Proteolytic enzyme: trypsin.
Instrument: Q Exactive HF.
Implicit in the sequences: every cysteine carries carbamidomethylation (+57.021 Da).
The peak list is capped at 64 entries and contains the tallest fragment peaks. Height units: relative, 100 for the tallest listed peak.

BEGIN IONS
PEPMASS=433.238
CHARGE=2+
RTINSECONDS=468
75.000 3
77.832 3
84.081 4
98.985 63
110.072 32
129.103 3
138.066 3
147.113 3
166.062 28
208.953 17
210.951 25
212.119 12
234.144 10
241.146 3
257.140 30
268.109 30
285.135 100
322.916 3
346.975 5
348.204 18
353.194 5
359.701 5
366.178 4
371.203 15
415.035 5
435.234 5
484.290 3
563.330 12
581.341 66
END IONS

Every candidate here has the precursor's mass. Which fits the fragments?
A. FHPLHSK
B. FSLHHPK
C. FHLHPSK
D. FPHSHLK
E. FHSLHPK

Option A.

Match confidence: 99%
Labelled peaks:
285.135 → b2
581.341 → y5
110.072 → H immonium
257.140 → a2
348.204 → internal HPL
371.203 → y3
563.330 → y5-18
234.144 → y2
353.194 → y3-18
359.701 → y6^2
435.234 → internal PLHS
84.081 → K-17 immonium
129.103 → y1-18
147.113 → y1
484.290 → y4